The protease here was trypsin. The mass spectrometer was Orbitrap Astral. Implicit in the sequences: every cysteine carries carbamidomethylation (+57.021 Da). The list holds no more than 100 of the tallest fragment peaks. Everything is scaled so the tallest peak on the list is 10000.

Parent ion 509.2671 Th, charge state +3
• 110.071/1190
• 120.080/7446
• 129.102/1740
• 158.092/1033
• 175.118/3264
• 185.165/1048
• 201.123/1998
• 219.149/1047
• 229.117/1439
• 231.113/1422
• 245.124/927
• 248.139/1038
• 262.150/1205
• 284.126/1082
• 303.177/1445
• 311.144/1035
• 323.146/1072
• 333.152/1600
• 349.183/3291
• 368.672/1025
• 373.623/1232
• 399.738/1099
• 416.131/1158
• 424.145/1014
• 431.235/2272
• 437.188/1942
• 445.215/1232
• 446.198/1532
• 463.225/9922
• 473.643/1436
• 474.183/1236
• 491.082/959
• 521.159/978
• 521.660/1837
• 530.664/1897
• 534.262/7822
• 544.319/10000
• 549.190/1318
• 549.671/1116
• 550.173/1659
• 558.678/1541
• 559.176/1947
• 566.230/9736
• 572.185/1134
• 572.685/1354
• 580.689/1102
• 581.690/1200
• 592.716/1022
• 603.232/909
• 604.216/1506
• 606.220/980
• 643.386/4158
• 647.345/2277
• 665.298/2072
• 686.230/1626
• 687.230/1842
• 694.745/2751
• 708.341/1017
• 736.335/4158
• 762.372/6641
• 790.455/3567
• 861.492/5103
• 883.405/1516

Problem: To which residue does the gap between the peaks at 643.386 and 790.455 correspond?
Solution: Measured gap 147.069 versus residue mass 147.068: a match to phenylalanine (F).

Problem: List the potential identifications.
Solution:
- HGGANEVAFVIQQR | 99%

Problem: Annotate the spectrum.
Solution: imm H (110.071), imm F (120.080), y1-NH3+ (158.092), y1+ (175.118), internal-EV-CO (201.123), internal-EV (229.117), y2+ (303.177), b4+ (323.146), b7++ (333.152), b8++ (368.672), y3+ (431.235), b5+ (437.188), y4+ (544.319), b6+ (566.230), y5+ (643.386), b7+ (665.298), a8+ (708.341), b8+ (736.335), y6+ (790.455), y7+ (861.492), b9+ (883.405)

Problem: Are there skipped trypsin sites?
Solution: None present.

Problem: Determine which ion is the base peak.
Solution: Peak at m/z 544.319, assigned y4+: the last 4 residues (IQQR), charge 1+.

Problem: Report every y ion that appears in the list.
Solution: y1, y2, y3, y4, y5, y6 and y7.

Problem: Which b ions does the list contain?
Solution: b4, b5, b6, b7, b8 and b9.